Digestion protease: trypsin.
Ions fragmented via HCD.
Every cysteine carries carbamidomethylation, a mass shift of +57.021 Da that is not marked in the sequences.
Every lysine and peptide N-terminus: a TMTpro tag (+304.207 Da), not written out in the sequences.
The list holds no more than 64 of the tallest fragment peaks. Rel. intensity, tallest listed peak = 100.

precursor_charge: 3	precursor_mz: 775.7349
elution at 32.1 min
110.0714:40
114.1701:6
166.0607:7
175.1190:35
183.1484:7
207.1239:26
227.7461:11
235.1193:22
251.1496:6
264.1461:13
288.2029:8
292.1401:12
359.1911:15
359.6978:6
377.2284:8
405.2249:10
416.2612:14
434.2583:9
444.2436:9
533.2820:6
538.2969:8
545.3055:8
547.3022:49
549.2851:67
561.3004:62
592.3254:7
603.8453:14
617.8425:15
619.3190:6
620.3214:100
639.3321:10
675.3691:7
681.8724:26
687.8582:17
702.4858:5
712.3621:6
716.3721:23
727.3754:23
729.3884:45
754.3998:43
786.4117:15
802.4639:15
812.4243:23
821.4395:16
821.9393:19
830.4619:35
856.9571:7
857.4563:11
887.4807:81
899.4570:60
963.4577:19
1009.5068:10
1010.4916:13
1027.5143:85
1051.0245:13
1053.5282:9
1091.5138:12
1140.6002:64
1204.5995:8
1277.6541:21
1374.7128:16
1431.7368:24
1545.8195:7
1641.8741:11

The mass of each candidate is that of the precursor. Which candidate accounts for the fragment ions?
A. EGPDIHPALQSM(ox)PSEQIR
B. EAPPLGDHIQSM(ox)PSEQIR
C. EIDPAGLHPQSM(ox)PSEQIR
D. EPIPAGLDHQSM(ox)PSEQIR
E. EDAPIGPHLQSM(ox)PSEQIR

EDAPIGPHLQSM(ox)PSEQIR, option E. Matching b and y ions: 12 for A, 12 for B, 12 for C, 10 for D and 16 for E.

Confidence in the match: confident
Assigned peaks: 110.0714 -> imm(H) | 175.1190 -> y1 | 207.1239 -> int(PH-CO) | 235.1193 -> int(PH) | 251.1496 -> int(HL) | 288.2029 -> y2 | 292.1401 -> int(GPH) | 405.2249 -> int(IGPH) | 416.2612 -> y3 | 434.2583 -> b1 | 545.3055 -> y4 | 549.2851 -> b2 | 561.3004 -> b8^2 | 592.3254 -> a3 | 617.8425 -> b9^2 | 620.3214 -> b3 | 681.8724 -> b10^2 | 712.3621 -> y6-NH3 | 729.3884 -> y6 | 754.3998 -> prec-CH4SO^3 | 802.4639 -> a5 | 812.4243 -> y7-CH4SO | 830.4619 -> b5 | 887.4807 -> b6 | 899.4570 -> y8-CH4SO | 963.4577 -> y8 | 1010.4916 -> b16-H2O^2 | 1027.5143 -> y9-CH4SO | 1091.5138 -> y9 | 1140.6002 -> y10-CH4SO | 1204.5995 -> y10 | 1277.6541 -> y11-CH4SO | 1374.7128 -> y12-CH4SO | 1431.7368 -> y13-CH4SO | 1641.8741 -> y15-CH4SO